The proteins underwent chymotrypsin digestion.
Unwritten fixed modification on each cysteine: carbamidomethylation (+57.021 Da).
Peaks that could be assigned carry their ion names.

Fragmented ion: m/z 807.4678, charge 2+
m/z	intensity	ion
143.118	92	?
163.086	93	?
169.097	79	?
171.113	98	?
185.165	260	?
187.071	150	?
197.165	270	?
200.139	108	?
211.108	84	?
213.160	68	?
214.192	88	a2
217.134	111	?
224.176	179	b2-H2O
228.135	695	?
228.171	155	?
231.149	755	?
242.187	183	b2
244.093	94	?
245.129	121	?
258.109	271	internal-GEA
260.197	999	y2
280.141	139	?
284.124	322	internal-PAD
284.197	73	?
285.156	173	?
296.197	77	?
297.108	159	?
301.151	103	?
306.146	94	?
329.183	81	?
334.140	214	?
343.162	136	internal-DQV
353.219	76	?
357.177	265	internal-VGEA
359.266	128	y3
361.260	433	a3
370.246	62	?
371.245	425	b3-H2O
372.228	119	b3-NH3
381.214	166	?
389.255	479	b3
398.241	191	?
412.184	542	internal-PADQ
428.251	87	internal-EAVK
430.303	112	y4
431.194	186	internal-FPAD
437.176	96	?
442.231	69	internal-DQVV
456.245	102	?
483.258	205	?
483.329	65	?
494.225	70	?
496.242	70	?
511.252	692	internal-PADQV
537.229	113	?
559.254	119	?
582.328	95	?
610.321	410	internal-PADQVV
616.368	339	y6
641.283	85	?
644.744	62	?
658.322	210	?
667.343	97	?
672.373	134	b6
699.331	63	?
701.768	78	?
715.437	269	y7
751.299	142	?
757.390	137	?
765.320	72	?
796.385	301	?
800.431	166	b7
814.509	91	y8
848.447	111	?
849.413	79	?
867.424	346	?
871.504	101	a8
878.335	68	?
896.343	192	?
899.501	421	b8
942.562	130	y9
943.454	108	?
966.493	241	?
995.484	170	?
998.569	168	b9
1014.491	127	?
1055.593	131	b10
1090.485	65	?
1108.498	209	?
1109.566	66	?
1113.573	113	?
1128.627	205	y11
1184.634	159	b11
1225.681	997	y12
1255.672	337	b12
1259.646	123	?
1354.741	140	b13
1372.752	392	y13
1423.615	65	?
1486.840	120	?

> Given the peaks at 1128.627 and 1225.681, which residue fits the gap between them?
The spacing of 97.054 matches proline (P), whose residue mass is 97.053.

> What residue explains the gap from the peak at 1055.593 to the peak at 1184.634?
The spacing comes out at 129.041. That corresponds to glutamate (E), residue mass 129.043.

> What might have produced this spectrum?
KIFPADQVVGEAVKL, probability 99%

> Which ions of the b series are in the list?
b2, b3, b6, b7, b8, b9, b10, b11, b12 and b13.